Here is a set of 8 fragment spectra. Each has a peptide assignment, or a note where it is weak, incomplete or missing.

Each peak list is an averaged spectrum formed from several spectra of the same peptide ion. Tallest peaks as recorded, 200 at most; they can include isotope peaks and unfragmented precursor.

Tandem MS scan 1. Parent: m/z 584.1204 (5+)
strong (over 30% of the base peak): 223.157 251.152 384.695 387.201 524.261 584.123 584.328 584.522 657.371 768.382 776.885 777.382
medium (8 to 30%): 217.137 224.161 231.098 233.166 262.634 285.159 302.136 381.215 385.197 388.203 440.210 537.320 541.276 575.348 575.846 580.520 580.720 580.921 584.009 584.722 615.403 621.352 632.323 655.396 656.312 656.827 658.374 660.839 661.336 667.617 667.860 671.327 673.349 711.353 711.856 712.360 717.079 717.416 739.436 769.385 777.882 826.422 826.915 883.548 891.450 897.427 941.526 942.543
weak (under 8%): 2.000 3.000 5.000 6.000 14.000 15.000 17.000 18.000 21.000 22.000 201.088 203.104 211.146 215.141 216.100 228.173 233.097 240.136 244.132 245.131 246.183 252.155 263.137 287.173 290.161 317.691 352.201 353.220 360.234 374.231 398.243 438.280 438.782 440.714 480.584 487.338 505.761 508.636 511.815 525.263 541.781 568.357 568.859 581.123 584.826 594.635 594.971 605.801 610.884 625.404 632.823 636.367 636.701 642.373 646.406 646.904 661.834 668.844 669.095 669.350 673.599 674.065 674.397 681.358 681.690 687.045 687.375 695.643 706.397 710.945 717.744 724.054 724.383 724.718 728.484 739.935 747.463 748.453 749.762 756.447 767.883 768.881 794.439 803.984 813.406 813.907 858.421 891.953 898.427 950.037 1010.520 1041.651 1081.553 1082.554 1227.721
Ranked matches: {"HITGKPIKFLGVGEKTEALEPFHPDR": "99%"}
Explained intensity: 63%
Ions assigned:
y3	387.201
y4	524.261
y4++	262.634
y5	671.327
y6	768.382
y6++	384.695
y7	897.427
y8	1010.520
y8++	505.761
y9	1081.553
y9++	541.276
y10++	605.801
y12+++	480.584
y14++	813.406
y16++	891.450
y16+++	594.635
y18+++	681.358
y19+++	724.054
b2	251.152
b3	352.201
b5	537.320
b6++	317.691
b7	747.463
b7++	374.231
b8++	438.280
b9++	511.815
b10++	568.357
b11+++	398.243
b12++	646.406
b14++	739.436
b18+++	636.367
b19+++	674.065
b20+++	717.079
y7-H2O++	440.210
y12-NH3++	711.856
a2	223.157
precursor-H2O^5	580.520
precursor-NH3^5	580.720
precursor^5	584.123
internal-EA	201.088
internal-TE-CO	203.104
internal-PI	211.146
internal-IT	215.141
internal-PF-CO	217.137
internal-TE	231.098
internal-PF	245.131
internal-TGK	287.173
internal-TEA	302.136
a2 isotope	224.161
b2 isotope	252.155
y4++ isotope	263.137
y6++ isotope	385.197
y3 isotope	388.203
b8++ isotope	438.782
y7-H2O++ isotope	440.714
y4 isotope	525.263
y9++ isotope	541.781
b10++ isotope	568.859
precursor-NH3^5 isotope	580.921
precursor-NH3^5 2nd isotope	581.123
precursor^5 isotope	584.328
precursor^5 2nd isotope	584.522
precursor^5 3rd isotope	584.722
y16+++ isotope	594.971
b18+++ isotope	636.701
b12++ isotope	646.904
b19+++ isotope	674.397
y18+++ isotope	681.690
y12-NH3++ isotope	712.360
b20+++ isotope	717.416
b20+++ 2nd isotope	717.744
y19+++ isotope	724.383
y19+++ 2nd isotope	724.718
b14++ isotope	739.935
y6 isotope	769.385
y14++ isotope	813.907
y16++ isotope	891.953
y7 isotope	898.427
y9 isotope	1082.554

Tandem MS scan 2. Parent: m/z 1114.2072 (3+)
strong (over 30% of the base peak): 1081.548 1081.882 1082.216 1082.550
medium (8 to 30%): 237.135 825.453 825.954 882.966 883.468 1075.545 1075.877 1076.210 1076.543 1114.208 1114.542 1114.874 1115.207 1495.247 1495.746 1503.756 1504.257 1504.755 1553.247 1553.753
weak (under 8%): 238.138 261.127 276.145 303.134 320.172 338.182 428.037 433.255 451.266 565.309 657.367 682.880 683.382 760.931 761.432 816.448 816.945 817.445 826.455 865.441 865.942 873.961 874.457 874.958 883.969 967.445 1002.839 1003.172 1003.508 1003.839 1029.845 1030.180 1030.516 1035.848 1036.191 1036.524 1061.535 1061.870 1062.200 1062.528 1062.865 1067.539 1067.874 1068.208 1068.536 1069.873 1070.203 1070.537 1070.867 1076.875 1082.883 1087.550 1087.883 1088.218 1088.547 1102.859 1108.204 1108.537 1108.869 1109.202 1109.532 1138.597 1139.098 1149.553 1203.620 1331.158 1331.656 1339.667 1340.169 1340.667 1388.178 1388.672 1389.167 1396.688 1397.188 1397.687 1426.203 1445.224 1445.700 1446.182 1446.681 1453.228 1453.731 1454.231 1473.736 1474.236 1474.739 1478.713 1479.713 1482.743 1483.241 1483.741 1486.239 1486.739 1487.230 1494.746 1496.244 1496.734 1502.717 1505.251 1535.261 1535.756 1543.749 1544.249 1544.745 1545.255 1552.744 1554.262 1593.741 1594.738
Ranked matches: {"HVTLNGSEES(ph)IITDDERPFVAHRPSAVQR": "60%", "HVTLNGSEESIIT(ph)DDERPFVAHRPSAVQR": "25%"}
Ions assigned under the best match:
y6	657.367
y12++	682.880
y13++	760.931
y14++	825.453
y15++	882.966
y27++	1552.744
b2	237.135
b3	338.182
b4	451.266
b5	565.309
b9	967.445
y14-H2O++	816.448
y15-H2O++	873.961
y15-NH3++	874.457
y20-H3PO4++	1138.597
y24-H3PO4++	1339.667
y25-H3PO4++	1396.688
y26-H3PO4++	1453.228
y27-H3PO4++	1503.756
y27-H2O++	1543.749
b3-H2O	320.172
b4-H2O	433.255
b11-H3PO4	1149.553
b14-H3PO4	1478.713
b15-H3PO4	1593.741
precursor-H3PO4+++	1081.548
precursor-H2O+++	1108.204
precursor-NH3+++	1108.537
precursor+++	1114.208
b2 isotope	238.138
y12++ isotope	683.382
y13++ isotope	761.432
y14-H2O++ isotope	816.945
y14-H2O++ 2nd isotope	817.445
y14++ isotope	825.954
y14++ 2nd isotope	826.455
y15-NH3++ isotope	874.958
y15++ isotope	883.468
y15++ 2nd isotope	883.969
precursor-H3PO4+++ isotope	1081.882
precursor-H3PO4+++ 2nd isotope	1082.216
precursor-H3PO4+++ 3rd isotope	1082.550
precursor-NH3+++ isotope	1108.869
precursor-NH3+++ 2nd isotope	1109.202
precursor-NH3+++ 3rd isotope	1109.532
precursor+++ isotope	1114.542
precursor+++ 2nd isotope	1114.874
precursor+++ 3rd isotope	1115.207
y20-H3PO4++ isotope	1139.098
y24-H3PO4++ isotope	1340.169
y24-H3PO4++ 2nd isotope	1340.667
y25-H3PO4++ isotope	1397.188
y25-H3PO4++ 2nd isotope	1397.687
y26-H3PO4++ isotope	1453.731
y26-H3PO4++ 2nd isotope	1454.231
b14-H3PO4 isotope	1479.713
y27-H3PO4++ isotope	1504.257
y27-H3PO4++ 2nd isotope	1504.755
y27-H3PO4++ 3rd isotope	1505.251
y27-H2O++ isotope	1544.249
y27-H2O++ 2nd isotope	1544.745
y27-H2O++ 3rd isotope	1545.255
y27++ isotope	1553.247
y27++ 2nd isotope	1553.753
y27++ 3rd isotope	1554.262
b15-H3PO4 isotope	1594.738

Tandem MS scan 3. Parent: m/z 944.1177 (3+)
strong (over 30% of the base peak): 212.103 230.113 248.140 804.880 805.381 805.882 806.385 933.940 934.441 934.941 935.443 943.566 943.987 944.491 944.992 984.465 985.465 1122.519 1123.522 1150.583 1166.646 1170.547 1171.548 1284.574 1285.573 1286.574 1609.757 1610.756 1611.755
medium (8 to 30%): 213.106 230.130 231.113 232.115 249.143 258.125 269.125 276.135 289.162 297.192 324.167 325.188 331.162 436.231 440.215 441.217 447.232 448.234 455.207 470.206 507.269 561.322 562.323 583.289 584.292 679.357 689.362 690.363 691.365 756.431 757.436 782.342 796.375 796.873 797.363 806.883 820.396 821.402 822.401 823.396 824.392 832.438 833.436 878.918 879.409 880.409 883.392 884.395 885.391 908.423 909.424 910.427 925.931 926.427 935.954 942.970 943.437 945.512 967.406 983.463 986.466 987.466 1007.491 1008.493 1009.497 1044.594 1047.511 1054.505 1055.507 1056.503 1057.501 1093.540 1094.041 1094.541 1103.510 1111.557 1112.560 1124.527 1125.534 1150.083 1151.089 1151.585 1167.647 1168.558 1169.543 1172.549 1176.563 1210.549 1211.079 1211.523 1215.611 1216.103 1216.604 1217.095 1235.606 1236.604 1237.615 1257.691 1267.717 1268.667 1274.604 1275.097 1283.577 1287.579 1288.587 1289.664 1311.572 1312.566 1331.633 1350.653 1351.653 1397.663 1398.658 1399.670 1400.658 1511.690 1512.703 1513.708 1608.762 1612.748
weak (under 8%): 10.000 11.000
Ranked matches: {"GPN(deam)MMIDEDTHAHLTPEAIPELLER": "90%"}
Explained intensity: 10%
Ions assigned:
y6	756.431
y10	1166.646
y11	1267.717
y19++	1093.540
y20++	1150.083
y21++	1215.611
b14++	782.342
y6 isotope	757.436
y19++ isotope	1094.041
y19++ 2nd isotope	1094.541
y20++ isotope	1150.583
y20++ 2nd isotope	1151.089
y20++ 3rd isotope	1151.585
y10 isotope	1167.647
y21++ isotope	1216.103
y21++ 2nd isotope	1216.604
y21++ 3rd isotope	1217.095

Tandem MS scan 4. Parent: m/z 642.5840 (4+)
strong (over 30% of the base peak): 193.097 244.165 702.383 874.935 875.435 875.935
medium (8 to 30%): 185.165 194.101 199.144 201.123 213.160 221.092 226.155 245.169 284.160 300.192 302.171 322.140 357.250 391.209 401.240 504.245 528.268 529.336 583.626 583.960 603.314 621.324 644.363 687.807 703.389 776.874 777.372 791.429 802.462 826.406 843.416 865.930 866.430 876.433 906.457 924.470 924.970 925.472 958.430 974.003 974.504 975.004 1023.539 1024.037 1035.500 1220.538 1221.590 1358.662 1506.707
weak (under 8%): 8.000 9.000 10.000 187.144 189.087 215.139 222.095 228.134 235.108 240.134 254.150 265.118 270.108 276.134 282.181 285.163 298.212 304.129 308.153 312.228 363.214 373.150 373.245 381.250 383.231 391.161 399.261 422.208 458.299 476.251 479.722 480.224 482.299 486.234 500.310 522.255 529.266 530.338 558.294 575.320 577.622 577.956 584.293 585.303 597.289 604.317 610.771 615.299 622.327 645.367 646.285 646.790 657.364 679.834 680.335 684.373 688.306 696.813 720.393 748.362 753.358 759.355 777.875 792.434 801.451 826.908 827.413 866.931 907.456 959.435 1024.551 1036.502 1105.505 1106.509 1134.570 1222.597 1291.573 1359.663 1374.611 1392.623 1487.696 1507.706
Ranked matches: {"GYTSLVVVPVGHHSVEDFN(deam)ATLPK": "99%"}
Explained intensity: 82%
Ions assigned:
y2	244.165
y3	357.250
y4	458.299
y5	529.336
y6	644.363
y7	791.429
y8	906.457
y9	1035.500
y10	1134.570
y12	1358.662
y12++	679.834
y13++	748.362
y14++	776.874
y15++	826.406
y16++	874.935
y16+++	583.626
y17++	924.470
y18++	974.003
y19++	1023.539
b2	221.092
b3	322.140
b5	522.255
b6	621.324
b7	720.393
y2-H2O	226.155
y16-H2O++	865.930
b3-H2O	304.129
b4-H2O	391.161
b5-H2O	504.245
b6-H2O	603.314
b7-H2O	702.383
b8-H2O	801.451
a2	193.097
internal-LV-CO	185.165
internal-TL-CO	187.144
internal-TS	189.087
internal-VV	199.144
internal-SL	201.123
internal-LV	213.160
internal-TL	215.139
internal-PVG	254.150
internal-YT	265.118
internal-SLV-H2O	282.181
internal-TSL-H2O	284.160
internal-VVV	298.212
internal-SLV	300.192
internal-TSL	302.171
internal-LVV	312.228
internal-ATLP	383.231
internal-PVGH	391.209
internal-SLVV	399.261
internal-TSLV	401.240
internal-PVGHH	528.268
internal-PVGHHS	615.299
a2 isotope	194.101
b2 isotope	222.095
y2 isotope	245.169
internal-TSL-H2O isotope	285.163
internal-PVGHH isotope	529.266
y5 isotope	530.338
y16+++ isotope	583.960
y16+++ 2nd isotope	584.293
b6-H2O isotope	604.317
b6 isotope	622.327
y6 isotope	645.367
y12++ isotope	680.335
b7-H2O isotope	703.389
y14++ isotope	777.372
y14++ 2nd isotope	777.875
y7 isotope	792.434
y15++ isotope	826.908
y15++ 2nd isotope	827.413
y16-H2O++ isotope	866.430
y16-H2O++ 2nd isotope	866.931
y16++ isotope	875.435
y16++ 2nd isotope	875.935
y16++ 3rd isotope	876.433
y8 isotope	907.456
y17++ isotope	924.970
y17++ 2nd isotope	925.472
y18++ isotope	974.504
y18++ 2nd isotope	975.004
y19++ isotope	1024.037
y19++ 2nd isotope	1024.551
y9 isotope	1036.502
y12 isotope	1359.663

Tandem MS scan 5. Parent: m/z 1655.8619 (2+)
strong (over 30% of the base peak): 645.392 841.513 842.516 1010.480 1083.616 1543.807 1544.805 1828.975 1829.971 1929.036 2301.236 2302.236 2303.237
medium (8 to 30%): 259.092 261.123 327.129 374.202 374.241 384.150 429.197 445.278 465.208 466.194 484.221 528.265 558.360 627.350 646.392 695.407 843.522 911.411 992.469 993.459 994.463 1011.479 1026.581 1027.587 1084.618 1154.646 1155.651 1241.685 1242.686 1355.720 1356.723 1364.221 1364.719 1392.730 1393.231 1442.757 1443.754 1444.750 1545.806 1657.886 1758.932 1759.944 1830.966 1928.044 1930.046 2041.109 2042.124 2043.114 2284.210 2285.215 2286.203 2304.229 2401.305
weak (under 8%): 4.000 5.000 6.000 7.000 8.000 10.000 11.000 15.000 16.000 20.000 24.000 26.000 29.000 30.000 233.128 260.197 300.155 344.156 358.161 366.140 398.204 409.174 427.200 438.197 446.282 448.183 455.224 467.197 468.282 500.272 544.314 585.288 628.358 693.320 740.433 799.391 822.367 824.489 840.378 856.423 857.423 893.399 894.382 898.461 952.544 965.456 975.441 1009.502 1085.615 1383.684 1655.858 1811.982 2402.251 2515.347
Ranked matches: {"GIEEVGPNN(deam)VPYIVATITSNSAGGQPVSLANLK": "65%", "GIEEVGPN(deam)NVPYIVATITSNSAGGQPVSLANLK": "30%"}
Ions assigned under the best match:
y2	260.197
y3	374.241
y4	445.278
y5	558.360
y6	645.392
y8	841.513
y11	1083.616
y12	1154.646
y13	1241.685
y14	1355.720
y15	1442.757
y16	1543.807
y19	1828.975
y20	1928.044
y21	2041.109
y23	2301.236
y25	2515.347
b3	300.155
b4	429.197
b5	528.265
b6	585.288
b9	911.411
b10	1010.480
b13	1383.684
y8-NH3	824.489
y9-NH3	952.544
y23-NH3	2284.210
b9-H2O	893.399
b9-NH3	894.382
b10-H2O	992.469
b10-NH3	993.459
a5	500.272
precursor++	1655.858
internal-PY-CO	233.128
internal-EE	259.092
internal-PY	261.123
internal-PNN(deam)	327.129
internal-EEV	358.161
internal-PYI	374.202
internal-GPNN(deam)	384.150
internal-PVSLA	468.282
internal-PYIVA	544.314
y4 isotope	446.282
y6 isotope	646.392
y8 isotope	842.516
y8 2nd isotope	843.522
b10-NH3 isotope	994.463
b10 isotope	1011.479
y11 isotope	1084.618
y11 2nd isotope	1085.615
y12 isotope	1155.651
y13 isotope	1242.686
y14 isotope	1356.723
y15 isotope	1443.754
y15 2nd isotope	1444.750
y16 isotope	1544.805
y16 2nd isotope	1545.806
y19 isotope	1829.971
y19 2nd isotope	1830.966
y20 isotope	1929.036
y20 2nd isotope	1930.046
y21 isotope	2042.124
y21 2nd isotope	2043.114
y23-NH3 isotope	2285.215
y23-NH3 2nd isotope	2286.203
y23 isotope	2302.236
y23 2nd isotope	2303.237
y23 3rd isotope	2304.229

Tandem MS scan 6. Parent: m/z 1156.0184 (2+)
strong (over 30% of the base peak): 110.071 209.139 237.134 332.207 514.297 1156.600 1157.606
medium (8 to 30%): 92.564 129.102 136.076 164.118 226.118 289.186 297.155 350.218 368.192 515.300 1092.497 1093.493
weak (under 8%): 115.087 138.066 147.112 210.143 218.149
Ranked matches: {"HVINSGYQTCAEYDTDPQAAK": "90%"}
Explained intensity: 67%
Ions assigned:
y1	147.112
y2	218.149
y3	289.186
y5	514.297
b2	237.134
b3	350.218
y1-H2O	129.102
b3-H2O	332.207
a2	209.139
internal-PQ	226.118
internal-PQA	297.155
internal-PQAA	368.192
imm. H	110.071
imm. Y	136.076
a2 isotope	210.143
y5 isotope	515.300

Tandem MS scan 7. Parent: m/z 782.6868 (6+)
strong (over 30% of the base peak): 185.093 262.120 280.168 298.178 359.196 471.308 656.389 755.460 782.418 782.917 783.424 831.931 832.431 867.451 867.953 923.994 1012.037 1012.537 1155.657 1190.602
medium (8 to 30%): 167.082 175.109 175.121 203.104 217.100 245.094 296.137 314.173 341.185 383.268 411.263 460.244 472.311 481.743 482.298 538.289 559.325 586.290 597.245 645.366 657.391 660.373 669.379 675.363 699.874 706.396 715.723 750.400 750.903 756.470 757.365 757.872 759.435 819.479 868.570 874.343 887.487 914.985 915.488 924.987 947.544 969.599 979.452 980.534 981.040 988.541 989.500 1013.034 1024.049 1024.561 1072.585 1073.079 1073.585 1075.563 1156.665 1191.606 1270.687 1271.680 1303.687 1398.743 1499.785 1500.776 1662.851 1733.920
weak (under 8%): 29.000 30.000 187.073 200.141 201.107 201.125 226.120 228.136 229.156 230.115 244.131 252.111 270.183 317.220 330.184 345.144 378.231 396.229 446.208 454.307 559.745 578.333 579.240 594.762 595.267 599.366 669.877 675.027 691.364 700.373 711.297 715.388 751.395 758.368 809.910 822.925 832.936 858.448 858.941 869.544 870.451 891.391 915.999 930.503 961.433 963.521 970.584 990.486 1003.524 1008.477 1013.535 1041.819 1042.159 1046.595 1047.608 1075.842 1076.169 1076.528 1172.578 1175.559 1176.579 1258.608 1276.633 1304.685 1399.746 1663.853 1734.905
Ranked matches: {"GHWDNYKDAM(ox)FTTSSEN(deam)REYC(cam)IKPMN(deam)C(cam)PGHVQIFNQGLK": "15%", "GHWDNYKDAMFTTSSEN(deam)REYC(cam)IKPM(ox)N(deam)C(cam)PGHVQIFNQGLK": "15%", "GHWDN(deam)YKDAMFTTSSENREYC(cam)IKPM(ox)N(deam)C(cam)PGHVQIFNQGLK": "15%", "GHWDN(deam)YKDAMFTTSSEN(deam)REYC(cam)IKPM(ox)NC(cam)PGHVQIFNQGLK": "10%"}
Ions assigned under the best match:
y3	317.220
y5	559.325
y5++	280.168
y6	706.396
y7	819.479
y8	947.544
y9	1046.595
y12++	669.379
y8-NH3	930.503
y21-H2O++	1258.608
y12++ isotope	669.877
y9 isotope	1047.608

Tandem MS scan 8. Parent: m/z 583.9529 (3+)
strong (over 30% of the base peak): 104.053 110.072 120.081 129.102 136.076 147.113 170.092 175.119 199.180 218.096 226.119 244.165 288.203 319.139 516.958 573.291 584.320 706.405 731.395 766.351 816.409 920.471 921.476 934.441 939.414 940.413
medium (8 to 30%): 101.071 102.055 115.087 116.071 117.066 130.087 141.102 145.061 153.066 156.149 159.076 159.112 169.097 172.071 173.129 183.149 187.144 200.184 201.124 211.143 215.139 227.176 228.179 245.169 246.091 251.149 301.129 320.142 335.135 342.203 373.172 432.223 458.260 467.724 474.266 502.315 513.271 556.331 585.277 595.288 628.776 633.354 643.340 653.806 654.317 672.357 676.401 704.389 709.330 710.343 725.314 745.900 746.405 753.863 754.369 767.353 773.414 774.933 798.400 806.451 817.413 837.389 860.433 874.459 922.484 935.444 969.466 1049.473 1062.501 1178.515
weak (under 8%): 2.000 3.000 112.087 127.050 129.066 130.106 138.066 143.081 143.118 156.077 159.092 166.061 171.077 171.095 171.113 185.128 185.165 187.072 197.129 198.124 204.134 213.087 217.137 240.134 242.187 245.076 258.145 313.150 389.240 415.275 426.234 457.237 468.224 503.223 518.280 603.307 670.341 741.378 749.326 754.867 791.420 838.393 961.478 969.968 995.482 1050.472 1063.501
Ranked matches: {"GSVSLKEDPAGNYIHY": "99%"}
Explained intensity: 30%
Ions assigned:
y2	319.139
y3	432.223
y4	595.288
y5	709.330
y6	766.351
y7	837.389
y8	934.441
y8++	467.724
y9	1049.473
y10	1178.515
y11++	653.806
y12++	710.343
y13++	753.863
b2	145.061
b8	816.409
b9++	457.237
y2-H2O	301.129
y6-NH3	749.326
b2-H2O	127.050
b3-H2O	226.119
b4-H2O	313.150
b5-H2O	426.234
b8-H2O	798.400
a2	117.066
internal-GNY	335.135
internal-KED	373.172
internal-SLKE	458.260
internal-PAGNY	503.223
imm. E	102.055
imm. H	110.072
imm. Y	136.076
y2 isotope	320.142
y8++ isotope	468.224
y11++ isotope	654.317
y13++ isotope	754.369
y13++ 2nd isotope	754.867
y6 isotope	767.353
b8 isotope	817.413
y7 isotope	838.393
y8 isotope	935.444
y9 isotope	1050.472

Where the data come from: The sample was prepared from Escherichia coli. The peptide ions were fragmented by HCD.